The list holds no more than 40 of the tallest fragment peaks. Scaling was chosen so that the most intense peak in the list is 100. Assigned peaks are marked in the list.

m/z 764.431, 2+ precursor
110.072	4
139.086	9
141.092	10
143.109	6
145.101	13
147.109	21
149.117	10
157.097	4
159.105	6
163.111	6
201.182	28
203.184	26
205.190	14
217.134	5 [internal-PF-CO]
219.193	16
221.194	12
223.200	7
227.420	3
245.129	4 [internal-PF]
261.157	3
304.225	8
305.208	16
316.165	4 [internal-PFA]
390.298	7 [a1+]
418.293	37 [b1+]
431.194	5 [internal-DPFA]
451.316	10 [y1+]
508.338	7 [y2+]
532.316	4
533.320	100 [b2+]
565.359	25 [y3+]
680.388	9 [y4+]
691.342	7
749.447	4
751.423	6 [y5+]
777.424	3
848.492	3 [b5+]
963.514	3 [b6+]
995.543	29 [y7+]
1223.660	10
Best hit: (+304.21)-LDPFADGGK(+304.21)
Match probability: 0.99
Competing matches: none
Elemental formula: C55[13C]14H110N16[15N]2O20
Monoisotopic mass: 1526.8554 Da
Intensity explained: 50%
Protein match: Splicing factor 3B subunit 1 (SF3B1, A0A452EPL1)
Neutral mass: 1526.847 Da
Residues whose order the peaks leave open: P3-F4

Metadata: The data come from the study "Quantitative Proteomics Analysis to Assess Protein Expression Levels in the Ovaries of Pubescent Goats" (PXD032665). The origin of the sample is Capra hircus. Sample conditions: strain: Anhui white goat; material: ovary; itraq mix: prepubertal and pubertal ovaries. The proteins underwent trypsin digestion. Measurements were performed with Q Exactive HF as the instrument.